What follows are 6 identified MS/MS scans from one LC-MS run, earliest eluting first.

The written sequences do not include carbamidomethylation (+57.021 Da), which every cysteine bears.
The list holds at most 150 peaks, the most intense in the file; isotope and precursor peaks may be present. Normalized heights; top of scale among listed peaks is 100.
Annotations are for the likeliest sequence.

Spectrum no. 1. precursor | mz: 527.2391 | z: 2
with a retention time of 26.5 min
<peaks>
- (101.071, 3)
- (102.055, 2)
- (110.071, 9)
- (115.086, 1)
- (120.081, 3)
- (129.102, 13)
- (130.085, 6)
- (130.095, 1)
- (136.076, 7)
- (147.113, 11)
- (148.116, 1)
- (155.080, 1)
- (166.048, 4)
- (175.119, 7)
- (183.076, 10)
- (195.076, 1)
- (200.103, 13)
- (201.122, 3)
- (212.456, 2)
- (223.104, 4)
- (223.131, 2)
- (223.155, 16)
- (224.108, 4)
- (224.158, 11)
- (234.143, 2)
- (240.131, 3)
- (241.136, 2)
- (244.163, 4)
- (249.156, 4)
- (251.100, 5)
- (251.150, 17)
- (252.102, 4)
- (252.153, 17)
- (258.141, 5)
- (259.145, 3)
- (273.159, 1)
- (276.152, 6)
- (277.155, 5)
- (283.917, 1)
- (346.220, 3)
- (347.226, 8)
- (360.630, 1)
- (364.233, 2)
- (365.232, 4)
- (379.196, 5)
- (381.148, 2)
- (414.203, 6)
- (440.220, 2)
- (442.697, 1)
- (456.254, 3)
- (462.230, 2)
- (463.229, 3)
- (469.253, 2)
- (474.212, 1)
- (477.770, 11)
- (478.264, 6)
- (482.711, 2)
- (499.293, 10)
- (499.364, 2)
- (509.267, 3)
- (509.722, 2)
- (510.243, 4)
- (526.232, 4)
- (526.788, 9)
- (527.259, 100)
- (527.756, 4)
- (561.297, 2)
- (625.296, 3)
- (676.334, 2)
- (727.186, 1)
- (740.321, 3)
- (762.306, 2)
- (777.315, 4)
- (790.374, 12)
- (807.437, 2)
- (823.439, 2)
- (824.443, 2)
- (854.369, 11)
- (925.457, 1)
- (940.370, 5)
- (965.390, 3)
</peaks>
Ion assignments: y1 147.113, y3 379.196, y5 625.296, y6 740.321, y7 854.369, b2 200.103, y1-H2O 129.102, y1-NH3 130.085, y4-CH4SO 462.230, y7-CH4SO 790.374, y8-NH3 965.390, y8-H2O 2+ 482.711, b2-NH3 183.076, Imm-Q 101.071, y1 M+1 148.116
Top candidate: AQNDVM[Oxidation]TMK
Probability: 95%
Modified residues: oxidation on M6
Explained intensity: 20%
Protein match: B-cell receptor-associated protein 29 (Bcap29, Q61334)
Protein positions: 200-208
Neutral mass: 1052.464 Da

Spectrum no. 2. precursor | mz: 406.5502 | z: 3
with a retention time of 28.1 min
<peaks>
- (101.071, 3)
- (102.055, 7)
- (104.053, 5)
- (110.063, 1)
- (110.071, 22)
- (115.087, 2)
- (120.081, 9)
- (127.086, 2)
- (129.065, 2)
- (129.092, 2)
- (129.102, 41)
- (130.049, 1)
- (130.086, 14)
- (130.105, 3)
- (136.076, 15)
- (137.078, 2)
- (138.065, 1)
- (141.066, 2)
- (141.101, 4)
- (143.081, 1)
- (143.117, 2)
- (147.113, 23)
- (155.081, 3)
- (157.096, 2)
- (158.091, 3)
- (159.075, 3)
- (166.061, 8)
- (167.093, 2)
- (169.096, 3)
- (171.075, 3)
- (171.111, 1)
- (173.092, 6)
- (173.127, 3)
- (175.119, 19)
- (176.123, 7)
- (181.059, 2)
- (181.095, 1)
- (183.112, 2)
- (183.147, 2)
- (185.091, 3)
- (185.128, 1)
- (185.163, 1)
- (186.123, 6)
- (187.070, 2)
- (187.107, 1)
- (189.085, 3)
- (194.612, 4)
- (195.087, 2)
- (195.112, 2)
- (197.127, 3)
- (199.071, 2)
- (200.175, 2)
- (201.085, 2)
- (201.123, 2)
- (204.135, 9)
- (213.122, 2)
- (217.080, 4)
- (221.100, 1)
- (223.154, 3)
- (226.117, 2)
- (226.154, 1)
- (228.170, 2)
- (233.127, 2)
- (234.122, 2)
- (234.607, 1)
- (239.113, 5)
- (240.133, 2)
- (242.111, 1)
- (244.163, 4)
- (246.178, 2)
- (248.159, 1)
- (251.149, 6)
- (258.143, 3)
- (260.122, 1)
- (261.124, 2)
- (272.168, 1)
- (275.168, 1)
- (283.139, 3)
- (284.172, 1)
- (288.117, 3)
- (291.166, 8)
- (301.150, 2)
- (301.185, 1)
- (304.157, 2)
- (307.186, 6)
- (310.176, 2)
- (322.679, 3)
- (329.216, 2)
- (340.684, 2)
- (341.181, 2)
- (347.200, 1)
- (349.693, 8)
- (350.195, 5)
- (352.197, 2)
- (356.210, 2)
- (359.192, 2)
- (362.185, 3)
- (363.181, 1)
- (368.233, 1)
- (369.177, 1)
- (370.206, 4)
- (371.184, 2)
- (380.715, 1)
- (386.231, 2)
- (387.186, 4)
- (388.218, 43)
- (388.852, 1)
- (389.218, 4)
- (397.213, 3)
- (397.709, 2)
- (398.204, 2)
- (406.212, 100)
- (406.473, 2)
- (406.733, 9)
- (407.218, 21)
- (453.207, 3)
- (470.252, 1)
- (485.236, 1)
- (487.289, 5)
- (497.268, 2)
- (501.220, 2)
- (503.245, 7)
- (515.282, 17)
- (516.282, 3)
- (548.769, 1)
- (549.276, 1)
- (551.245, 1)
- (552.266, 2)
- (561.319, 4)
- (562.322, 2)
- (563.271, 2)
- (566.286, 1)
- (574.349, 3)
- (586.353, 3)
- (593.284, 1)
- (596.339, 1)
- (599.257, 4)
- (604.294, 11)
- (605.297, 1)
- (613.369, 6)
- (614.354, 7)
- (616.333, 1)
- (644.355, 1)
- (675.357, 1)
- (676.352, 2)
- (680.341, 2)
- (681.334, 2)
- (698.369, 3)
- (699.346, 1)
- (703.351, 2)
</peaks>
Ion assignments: y1 147.113, y2 204.135, y3 291.166, y4 388.218, y4 2+ 194.612, y5 503.245, y6 604.294, y7 703.351, b2 228.170, b3 329.216, b5 515.282, b5 2+ 258.143, b6 614.354, y1-H2O 129.102, y1-NH3 130.086, y2-H2O 186.123, y2-NH3 187.107, y4-H2O 370.206, y5-H2O 485.236, b4-H2O 368.233, b5-H2O 497.268, b6-H2O 596.339, b7-NH3 698.369, b7-NH3 2+ 349.693, a2 200.175, a5 487.289, a6 586.353, int. PSG 242.111, int. TGE 288.117, int. VTGE 387.186, Imm-E 102.055, y1-H2O M+1 130.105, y4 2+ M+1 195.112, b7-NH3 2+ M+1 350.195, y4 M+1 389.218, b5 M+1 516.282, y6 M+1 605.297
Top candidate: KVTGEVTDPSGK
Probability: 99%
Modified residues: none
Explained intensity: 37%
Protein match: Oxysterol-binding protein 1 (Osbp, Q3B7Z2)
Protein positions: 624-635
Neutral mass: 1216.629 Da

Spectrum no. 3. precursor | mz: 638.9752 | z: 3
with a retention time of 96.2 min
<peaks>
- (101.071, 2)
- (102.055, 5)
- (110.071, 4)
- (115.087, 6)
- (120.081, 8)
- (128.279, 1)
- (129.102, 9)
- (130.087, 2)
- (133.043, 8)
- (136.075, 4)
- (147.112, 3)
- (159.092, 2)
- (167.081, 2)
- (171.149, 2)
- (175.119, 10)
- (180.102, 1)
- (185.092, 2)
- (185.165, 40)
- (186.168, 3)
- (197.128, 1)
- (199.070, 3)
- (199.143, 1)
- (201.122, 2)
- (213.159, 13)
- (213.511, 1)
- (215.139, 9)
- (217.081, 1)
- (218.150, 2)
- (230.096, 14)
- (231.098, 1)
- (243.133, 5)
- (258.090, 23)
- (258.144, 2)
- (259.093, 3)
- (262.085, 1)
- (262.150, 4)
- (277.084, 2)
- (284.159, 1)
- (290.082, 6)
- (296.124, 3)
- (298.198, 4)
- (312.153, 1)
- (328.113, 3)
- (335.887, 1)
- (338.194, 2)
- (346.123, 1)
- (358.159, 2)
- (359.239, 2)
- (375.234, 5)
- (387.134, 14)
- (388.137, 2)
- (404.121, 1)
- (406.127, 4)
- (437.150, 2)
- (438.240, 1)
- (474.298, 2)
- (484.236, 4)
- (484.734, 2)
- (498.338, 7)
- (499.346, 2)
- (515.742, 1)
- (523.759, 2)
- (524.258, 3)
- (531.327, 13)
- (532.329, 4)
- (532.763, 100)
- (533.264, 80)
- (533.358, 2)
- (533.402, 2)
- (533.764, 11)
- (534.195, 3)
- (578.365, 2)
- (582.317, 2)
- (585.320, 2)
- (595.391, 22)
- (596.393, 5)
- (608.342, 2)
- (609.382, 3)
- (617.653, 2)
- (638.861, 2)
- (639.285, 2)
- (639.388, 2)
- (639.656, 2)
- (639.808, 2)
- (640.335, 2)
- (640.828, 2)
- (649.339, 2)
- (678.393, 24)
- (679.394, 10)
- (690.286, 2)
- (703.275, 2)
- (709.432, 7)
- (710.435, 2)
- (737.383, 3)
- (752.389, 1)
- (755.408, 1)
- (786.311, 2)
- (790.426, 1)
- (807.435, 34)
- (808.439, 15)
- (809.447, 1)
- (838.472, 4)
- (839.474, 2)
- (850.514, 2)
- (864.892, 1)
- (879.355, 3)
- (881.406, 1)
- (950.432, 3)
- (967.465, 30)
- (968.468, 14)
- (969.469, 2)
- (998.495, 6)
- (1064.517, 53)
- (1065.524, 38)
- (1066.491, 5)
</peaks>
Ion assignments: y1 175.119, y4 498.338, y5 595.391, y5 2+ 298.198, y6 709.432, y7 838.472, y8 998.495, b2 243.133, b3 358.159, b6 703.275, y5-NH3 578.365, b7-H2O 786.311, a2 215.139, Imm-E 102.055, Imm-C(cam) 133.043, y4 M+1 499.346, y5 M+1 596.393, y6 M+1 710.435, y7 M+1 839.474
Top candidate: LEDTEDTLCENPPLLR
Probability: 90%
Modified residues: only the fixed ones
Explained intensity: 13%
Protein match: CD180 antigen (Cd180, Q62192)
Protein positions: 599-614
Neutral mass: 1913.904 Da
Probably co-isolated: IVPCEFGVLSR/2 at m/z 638.84, with b2 213.159, y2 262.150, y3 375.234, y4 474.298, y6 678.393, y7 807.435, y8 967.465, y9 1064.517

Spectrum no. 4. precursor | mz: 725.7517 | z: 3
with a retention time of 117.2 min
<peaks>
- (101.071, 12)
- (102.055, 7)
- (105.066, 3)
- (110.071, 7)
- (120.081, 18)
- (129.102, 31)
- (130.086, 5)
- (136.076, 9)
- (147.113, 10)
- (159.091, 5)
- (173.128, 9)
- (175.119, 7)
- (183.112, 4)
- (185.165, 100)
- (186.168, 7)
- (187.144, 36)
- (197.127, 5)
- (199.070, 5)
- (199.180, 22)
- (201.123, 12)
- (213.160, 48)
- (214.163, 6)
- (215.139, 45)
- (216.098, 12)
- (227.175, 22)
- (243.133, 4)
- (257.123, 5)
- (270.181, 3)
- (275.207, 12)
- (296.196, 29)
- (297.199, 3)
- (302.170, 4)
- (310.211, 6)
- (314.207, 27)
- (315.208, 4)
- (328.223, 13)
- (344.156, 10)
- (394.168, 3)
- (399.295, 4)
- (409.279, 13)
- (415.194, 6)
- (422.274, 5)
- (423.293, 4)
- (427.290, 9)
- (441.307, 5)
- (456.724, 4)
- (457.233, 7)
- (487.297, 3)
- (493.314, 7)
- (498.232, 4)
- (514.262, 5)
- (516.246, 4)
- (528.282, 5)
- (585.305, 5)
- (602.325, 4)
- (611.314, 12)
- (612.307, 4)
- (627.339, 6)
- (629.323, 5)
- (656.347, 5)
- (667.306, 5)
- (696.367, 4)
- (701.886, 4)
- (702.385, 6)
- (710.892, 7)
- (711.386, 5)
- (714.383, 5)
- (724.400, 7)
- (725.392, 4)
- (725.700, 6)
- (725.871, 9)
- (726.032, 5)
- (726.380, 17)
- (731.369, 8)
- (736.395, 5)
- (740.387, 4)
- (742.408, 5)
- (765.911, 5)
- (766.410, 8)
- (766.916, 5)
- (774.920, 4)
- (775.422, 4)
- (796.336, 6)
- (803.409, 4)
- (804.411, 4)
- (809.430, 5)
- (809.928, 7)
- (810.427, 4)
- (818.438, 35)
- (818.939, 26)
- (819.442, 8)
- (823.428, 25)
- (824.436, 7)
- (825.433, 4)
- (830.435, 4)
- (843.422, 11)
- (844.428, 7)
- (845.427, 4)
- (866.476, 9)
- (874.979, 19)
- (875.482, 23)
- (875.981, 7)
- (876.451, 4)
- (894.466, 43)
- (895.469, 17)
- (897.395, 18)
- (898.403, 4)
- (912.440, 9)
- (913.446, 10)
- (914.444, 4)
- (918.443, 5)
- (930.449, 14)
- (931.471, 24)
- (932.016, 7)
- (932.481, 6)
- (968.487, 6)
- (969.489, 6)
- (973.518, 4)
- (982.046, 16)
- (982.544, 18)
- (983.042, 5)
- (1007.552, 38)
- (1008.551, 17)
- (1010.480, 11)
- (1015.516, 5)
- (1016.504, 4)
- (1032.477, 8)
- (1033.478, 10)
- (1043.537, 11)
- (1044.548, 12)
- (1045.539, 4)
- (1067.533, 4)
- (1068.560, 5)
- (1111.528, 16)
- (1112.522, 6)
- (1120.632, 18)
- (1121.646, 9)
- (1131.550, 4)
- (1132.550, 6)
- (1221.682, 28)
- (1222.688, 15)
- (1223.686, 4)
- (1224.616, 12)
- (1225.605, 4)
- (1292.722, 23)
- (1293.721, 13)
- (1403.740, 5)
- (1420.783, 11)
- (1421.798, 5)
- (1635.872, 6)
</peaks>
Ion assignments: y1 147.113, y2 275.207, y3 422.274, y4 493.314, y6 736.395, y7 823.428, y8 894.466, y9 1007.552, y10 1120.632, y11 1221.682, y12 1292.722, y13 1420.783, y13 2+ 710.892, y14 2+ 774.920, y15 1635.872, y15 2+ 818.438, y16 2+ 874.979, y18 2+ 982.046, b2 213.160, b3 314.207, b4 427.290, y1-H2O 129.102, y1-NH3 130.086, y8-H2O 876.451, y13-NH3 1403.740, y13-H2O 2+ 701.886, y13-NH3 2+ 702.385, y14-H2O 2+ 765.911, y14-NH3 2+ 766.410, y15-H2O 2+ 809.430, y15-NH3 2+ 809.928, b3-H2O 296.196, b4-H2O 409.279, a2 185.165, a4 399.295, int. VT-CO 173.128, int. VT-H2O 183.112, int. TL-CO 187.144, int. TL-H2O 197.127, int. LI-CO 199.180, int. VT 201.123, int. TL 215.139, int. SQ 216.098, int. LI 227.175, int. QQ 257.123, int. TLI-H2O 310.211, int. TLI 328.223, int. SQQ 344.156, int. SQQA 415.194, Imm-Q 101.071, Imm-E 102.055, Imm-F 120.081, a2 M+1 186.168, b2 M+1 214.163, b3-H2O M+1 297.199, b3 M+1 315.208, y14-NH3 2+ M+1 766.916, y14 2+ M+1 775.422, y15-NH3 2+ M+1 810.427, y15 2+ M+1 818.939, y15 2+ M+2 819.442, y7 M+1 824.436, y7 M+2 825.433, y16 2+ M+1 875.482, y16 2+ M+2 875.981, y8 M+1 895.469, y18 2+ M+1 982.544, y18 2+ M+2 983.042, y9 M+1 1008.551, y11 M+1 1222.688, y11 M+2 1223.686, y12 M+1 1293.721, y13 M+1 1421.798
Top candidate: LVTLISQQATLLASNEAFKK
Probability: 99%
Modified residues: none
Explained intensity: 67%
Protein match: B-cell receptor-associated protein 31 (Bcap31, Q61335)
Protein positions: 119-138
Neutral mass: 2174.233 Da
Probably co-isolated: RLEDLSESIVNDFAYM[Oxidation]KK/3 at m/z 725.36, with b4 514.262, y4 585.305, y5 656.347, y6 803.409, b7 843.422, y7 918.443, b8 930.449, y8 1032.477, b9 1043.537, y9 1131.550

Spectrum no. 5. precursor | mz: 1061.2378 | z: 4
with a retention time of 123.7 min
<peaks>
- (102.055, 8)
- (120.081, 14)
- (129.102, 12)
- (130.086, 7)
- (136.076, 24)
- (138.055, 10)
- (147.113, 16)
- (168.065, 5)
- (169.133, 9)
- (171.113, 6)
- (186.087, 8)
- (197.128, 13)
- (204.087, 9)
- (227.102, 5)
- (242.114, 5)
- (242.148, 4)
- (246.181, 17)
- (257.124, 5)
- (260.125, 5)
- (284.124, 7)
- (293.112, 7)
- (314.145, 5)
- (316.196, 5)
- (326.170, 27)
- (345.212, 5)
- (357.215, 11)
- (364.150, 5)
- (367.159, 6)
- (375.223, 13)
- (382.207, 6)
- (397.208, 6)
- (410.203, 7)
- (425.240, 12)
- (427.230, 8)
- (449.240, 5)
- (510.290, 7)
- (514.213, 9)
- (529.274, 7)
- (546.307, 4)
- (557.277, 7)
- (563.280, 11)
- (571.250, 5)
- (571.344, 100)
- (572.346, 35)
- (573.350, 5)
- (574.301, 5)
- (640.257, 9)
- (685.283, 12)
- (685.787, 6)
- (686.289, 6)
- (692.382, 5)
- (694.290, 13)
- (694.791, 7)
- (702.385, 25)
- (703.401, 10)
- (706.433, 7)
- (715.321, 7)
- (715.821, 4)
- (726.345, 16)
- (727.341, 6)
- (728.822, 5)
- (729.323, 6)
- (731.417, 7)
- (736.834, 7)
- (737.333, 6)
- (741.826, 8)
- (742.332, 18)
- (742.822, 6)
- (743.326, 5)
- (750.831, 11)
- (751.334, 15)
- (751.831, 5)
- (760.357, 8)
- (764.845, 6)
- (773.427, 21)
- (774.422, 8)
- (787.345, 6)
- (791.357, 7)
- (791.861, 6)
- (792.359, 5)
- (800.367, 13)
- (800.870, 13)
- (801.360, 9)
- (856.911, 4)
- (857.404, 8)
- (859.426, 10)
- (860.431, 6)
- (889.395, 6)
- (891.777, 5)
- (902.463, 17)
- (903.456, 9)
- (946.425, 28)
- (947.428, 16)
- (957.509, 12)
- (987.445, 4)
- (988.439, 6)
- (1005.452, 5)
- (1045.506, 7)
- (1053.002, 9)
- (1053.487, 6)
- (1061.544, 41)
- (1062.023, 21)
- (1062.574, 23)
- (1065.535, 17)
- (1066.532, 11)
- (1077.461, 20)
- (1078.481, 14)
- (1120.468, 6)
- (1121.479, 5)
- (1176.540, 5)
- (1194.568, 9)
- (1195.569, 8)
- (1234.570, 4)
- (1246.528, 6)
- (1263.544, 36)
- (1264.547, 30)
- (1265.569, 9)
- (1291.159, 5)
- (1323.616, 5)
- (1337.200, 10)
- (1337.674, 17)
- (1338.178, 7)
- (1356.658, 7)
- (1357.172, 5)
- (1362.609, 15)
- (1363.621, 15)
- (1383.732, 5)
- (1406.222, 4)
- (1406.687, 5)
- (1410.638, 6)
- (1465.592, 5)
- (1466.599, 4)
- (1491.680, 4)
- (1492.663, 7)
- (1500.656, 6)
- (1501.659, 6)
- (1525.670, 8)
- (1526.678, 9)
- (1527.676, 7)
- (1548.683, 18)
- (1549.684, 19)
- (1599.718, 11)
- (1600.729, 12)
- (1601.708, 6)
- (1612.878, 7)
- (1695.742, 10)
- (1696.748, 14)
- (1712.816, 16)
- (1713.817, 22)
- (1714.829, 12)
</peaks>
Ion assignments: y1 147.113, y2 246.181, y3 375.223, y5 571.344, y6 702.385, y7 773.427, y8 902.463, y9 1065.535, y10 1194.568, y11 1323.616, y12 1410.638, y13 1525.670, y23 2+ 1265.569, b13 2+ 694.290, b14 1500.656, b14 2+ 750.831, b15 1599.718, b15 2+ 800.367, b16 1712.816, b16 2+ 856.911, y1-H2O 129.102, y1-NH3 130.086, y3-H2O 357.215, b13-H2O 2+ 685.283, b14-H2O 2+ 741.826, b15-H2O 2+ 791.357, int. PV-CO 169.133, int. PV 197.128, int. PE 227.102, int. LQ 242.148, int. PEG 284.124, int. EY 293.112, int. PVE 326.170, int. YEA 364.150, int. LPEG 397.208, int. PVEV 425.240, int. PEGTE 514.213, Imm-E 102.055, Imm-F 120.081, Imm-Y 136.076, y5 M+1 572.346, y5 M+2 573.350, b13-H2O 2+ M+1 685.787, b13-H2O 2+ M+2 686.289, b13 2+ M+1 694.791, b14 2+ M+1 751.334, b14 2+ M+2 751.831, b15-H2O 2+ M+1 791.861, b15-H2O 2+ M+2 792.359, b15 2+ M+1 800.870, y9 M+1 1066.532, y10 M+1 1195.569, b14 M+1 1501.659, y13 M+1 1526.678, y13 M+2 1527.676, b15 M+1 1600.729, b16 M+1 1713.817, b16 M+2 1714.829
Top candidate: AAGTECLQASHCTLVLPEGTEGSFSIDSEEYEAMPVEVK
Probability: 90%
Modified residues: only the fixed ones
Explained intensity: 47%
Protein match: Acylglycerol kinase, mitochondrial (Agk, Q9ESW4)
Protein positions: 359-397
Neutral mass: 4240.922 Da

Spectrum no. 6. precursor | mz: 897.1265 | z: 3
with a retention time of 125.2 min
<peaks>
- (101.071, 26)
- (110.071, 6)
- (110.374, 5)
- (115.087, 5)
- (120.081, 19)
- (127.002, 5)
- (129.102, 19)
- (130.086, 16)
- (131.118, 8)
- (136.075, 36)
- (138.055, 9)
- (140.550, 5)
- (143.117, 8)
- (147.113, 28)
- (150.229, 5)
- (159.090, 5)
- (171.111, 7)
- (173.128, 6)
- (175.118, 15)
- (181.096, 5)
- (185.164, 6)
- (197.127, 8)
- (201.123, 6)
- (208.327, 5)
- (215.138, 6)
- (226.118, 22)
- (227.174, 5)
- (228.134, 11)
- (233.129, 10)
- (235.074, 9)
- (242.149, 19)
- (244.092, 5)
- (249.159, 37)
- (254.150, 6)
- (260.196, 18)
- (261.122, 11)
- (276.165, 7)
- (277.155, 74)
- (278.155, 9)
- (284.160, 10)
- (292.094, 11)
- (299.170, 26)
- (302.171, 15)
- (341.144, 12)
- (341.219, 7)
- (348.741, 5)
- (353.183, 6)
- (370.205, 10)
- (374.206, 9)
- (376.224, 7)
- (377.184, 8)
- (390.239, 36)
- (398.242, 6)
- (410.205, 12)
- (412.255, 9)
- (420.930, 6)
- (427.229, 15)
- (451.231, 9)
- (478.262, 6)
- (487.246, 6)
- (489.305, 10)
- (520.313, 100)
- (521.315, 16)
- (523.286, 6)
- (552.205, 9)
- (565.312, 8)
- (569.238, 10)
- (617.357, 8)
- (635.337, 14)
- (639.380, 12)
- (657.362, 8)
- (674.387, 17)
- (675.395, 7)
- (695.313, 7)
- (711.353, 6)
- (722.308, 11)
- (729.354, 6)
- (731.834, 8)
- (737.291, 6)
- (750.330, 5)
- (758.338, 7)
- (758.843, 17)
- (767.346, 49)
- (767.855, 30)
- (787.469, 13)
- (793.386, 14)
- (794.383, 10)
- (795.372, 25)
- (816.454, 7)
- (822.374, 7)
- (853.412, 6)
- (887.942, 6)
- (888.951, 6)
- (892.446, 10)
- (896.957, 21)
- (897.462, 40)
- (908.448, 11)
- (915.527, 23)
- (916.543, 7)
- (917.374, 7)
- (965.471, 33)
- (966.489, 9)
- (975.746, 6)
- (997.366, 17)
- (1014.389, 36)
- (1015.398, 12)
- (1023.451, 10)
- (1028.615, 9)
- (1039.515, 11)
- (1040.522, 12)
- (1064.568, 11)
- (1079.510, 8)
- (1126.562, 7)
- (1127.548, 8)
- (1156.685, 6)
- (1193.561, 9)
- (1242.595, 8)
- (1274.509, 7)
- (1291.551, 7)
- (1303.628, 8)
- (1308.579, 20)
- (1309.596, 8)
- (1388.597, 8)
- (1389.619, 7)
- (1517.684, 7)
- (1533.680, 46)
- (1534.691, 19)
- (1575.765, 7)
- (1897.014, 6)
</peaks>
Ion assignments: y1 147.113, y2 260.196, y4 520.313, y5 635.337, y6 795.372, y7 908.448, y8 965.471, y9 1079.510, y10 1193.561, y11 1308.579, y13 1533.680, y13 2+ 767.346, b2 277.155, b3 390.239, b4 489.305, b5 617.357, b6 674.387, b7 787.469, b8 915.527, b9 1028.615, b10 1156.685, y1-H2O 129.102, y1-NH3 130.086, y11-NH3 1291.551, y13-H2O 2+ 758.338, y13-NH3 2+ 758.843, y14-H2O 2+ 822.374, b6-NH3 657.362, a2 249.159, int. GL-CO 143.117, int. GL 171.111, int. QP 226.118, int. VQ 228.134, int. PY-CO 233.129, int. LQ 242.149, int. QD 244.092, int. PY 261.122, int. QGL 299.170, int. PQD 341.144, int. IVQ 341.219, int. QLQ 370.205, int. PYI 374.206, int. YIV 376.224, int. IVQG 398.242, int. GLQL 412.255, int. QGLQ 427.229, Imm-Q 101.071, Imm-Y 136.075, b2 M+1 278.155, y4 M+1 521.315, b6 M+1 675.395, y13 2+ M+1 767.855, y13 M+1 1534.691
Top candidate: IYIVQGLQLQPQDNNGLCDPYIK
Probability: 99%
Modified residues: only the fixed ones
Explained intensity: 60%
Protein match: Myoferlin (Myof, Q69ZN7)
Protein positions: 1544-1566
Neutral mass: 2688.358 Da

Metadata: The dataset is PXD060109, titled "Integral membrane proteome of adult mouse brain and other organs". The material is from Mus musculus. Peptides were produced with trypsin as the protease.